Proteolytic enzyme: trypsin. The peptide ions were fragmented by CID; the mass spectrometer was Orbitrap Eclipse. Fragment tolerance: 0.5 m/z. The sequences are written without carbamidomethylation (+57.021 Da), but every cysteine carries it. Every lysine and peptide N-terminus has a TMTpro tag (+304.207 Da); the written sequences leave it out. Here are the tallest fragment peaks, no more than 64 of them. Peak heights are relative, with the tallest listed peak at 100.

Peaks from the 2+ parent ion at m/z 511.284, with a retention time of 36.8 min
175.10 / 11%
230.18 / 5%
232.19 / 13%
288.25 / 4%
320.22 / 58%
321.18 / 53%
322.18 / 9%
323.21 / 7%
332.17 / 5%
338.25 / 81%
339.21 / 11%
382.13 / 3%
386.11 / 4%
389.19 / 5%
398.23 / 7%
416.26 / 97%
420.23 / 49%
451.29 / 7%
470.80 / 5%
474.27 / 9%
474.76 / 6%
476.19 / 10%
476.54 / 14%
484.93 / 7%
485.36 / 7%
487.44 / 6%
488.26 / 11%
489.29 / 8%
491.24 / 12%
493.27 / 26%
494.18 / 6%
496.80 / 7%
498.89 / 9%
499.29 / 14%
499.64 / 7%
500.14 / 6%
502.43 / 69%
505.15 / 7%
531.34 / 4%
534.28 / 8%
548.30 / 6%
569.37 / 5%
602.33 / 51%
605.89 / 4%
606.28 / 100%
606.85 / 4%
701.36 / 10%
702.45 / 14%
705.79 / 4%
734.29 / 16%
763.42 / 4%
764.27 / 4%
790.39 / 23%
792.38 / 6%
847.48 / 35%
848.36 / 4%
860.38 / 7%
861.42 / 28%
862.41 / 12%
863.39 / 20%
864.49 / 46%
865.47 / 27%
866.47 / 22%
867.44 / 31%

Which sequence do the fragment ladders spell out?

The neutral mass of the precursor (m/z 511.284, 2+) is 1020.553 Da.

Start at 19.018 (water plus a proton) and follow the y series from the C-terminus:
y1 175.10: +156.08 = R
y2 232.19: +57.09 = G
y4 416.26: +184.07 = a gap that may be A + L/I, or P + S (this step gives no order)
y5 531.34: +115.08 = D
y6 602.33: +70.99 = A
Last y ion to whole peptide (MH+): 419.23 = D with the terminal +304.21

b series, N-terminal residue first, counted from a proton (1.007):
b1 420.23: +419.22 = D with the terminal +304.21
b2 491.24: +71.01 = A
b3 606.28: +115.04 = D
b5 790.39: +184.11 = a gap that may be A + L/I, or P + S (this step gives no order)
b6 847.48: +57.09 = G
Spacing between the final b ion and MH+ minus water: 156.07 = R

Combined: DAD<gap 184.11>GR. These steps give only the mass of each gap.

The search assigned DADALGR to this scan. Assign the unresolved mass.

Gap 184.11 -> AL (184.121)
Its calculated mass is 1020.552 Da, and the precursor gives 1020.553.

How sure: 90%
What each peak is:
175.10	y1
232.19	y2
398.23	y4-H2O
416.26	y4
420.23	b1
474.27	b2-NH3
491.24	b2
502.43	precursor-H2O(2+)
531.34	y5
602.33	y6
606.28	b3
790.39	b5
847.48	b6
848.36	b6 isotope